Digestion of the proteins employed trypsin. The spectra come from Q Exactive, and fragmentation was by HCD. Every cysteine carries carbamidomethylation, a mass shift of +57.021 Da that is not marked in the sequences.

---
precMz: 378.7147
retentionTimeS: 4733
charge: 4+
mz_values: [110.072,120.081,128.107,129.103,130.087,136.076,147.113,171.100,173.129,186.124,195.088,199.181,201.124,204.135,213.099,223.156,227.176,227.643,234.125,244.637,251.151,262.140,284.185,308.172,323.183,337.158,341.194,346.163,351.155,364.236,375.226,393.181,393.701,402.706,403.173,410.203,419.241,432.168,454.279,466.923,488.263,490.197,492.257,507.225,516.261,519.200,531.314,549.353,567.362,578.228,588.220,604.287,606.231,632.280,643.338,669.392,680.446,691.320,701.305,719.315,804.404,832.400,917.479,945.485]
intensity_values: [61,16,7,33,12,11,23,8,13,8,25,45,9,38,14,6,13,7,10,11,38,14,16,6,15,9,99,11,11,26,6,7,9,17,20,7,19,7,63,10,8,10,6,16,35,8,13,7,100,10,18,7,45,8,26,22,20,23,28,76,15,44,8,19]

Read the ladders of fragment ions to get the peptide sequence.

The precursor ion at m/z 378.7147 carries charge 4+, so its neutral mass is 1510.830 Da.

y series, read from the C-terminus, beginning at water plus a proton (19.018):
y1 147.113: +128.095 = K
y2 204.135: +57.022 = G
y3 341.194: +137.059 = H
y4 454.279: +113.085 = L/I
y5 567.362: +113.083 = L/I
y6 680.446: +113.084 = L/I
From: last y ion; to: whole peptide (MH+); difference: 831.39 = an unassigned stretch

b series from the N-terminal end, starting value H+ (1.007):
b2 227.176: +226.169 = perhaps L/I + L/I
b 832.400: +605.224 = an unassigned stretch
b 945.485: +113.085 = L/I

These singly charged ions give only part of the sequence: <226.169><605.224>LLLHGK. Read L as L or I.

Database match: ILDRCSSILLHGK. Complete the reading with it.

- IL: calculated 226.168, observed 226.169
- DRC[Carbamidomethyl]SS: calculated 605.223, observed 605.224
The whole peptide comes to 1510.829 Da, against 1510.830 measured.

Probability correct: 0.99
Interpreted peaks: 110.07 [immonium H]; 129.10 [y1-H2O]; 130.09 [y1-NH3]; 147.11 [y1]; 171.10 [y3^2+]; 173.13 [int(SI-CO)]; 186.12 [y2-H2O]; 195.09 [int(HG)]; 199.18 [a2]; 201.12 [int(SI)]; 204.14 [y2]; 223.16 [int(LH-CO)]; 227.18 [b2]; 227.64 [y4^2+]; 251.15 [int(LH)]; 284.19 [y5^2+]; 308.17 [int(LHG)]; 323.18 [y3-H2O]; 341.19 [y3]; 364.24 [int(LLH)]; 432.17 [int(DRC)]; 454.28 [y4]; 466.92 [y12^3+]; 519.20 [int(DRCS)]; 567.36 [y5]; 643.34 [y11^2+]; 680.45 [y6]; 804.40 [a7]; 832.40 [b7]; 945.49 [b8]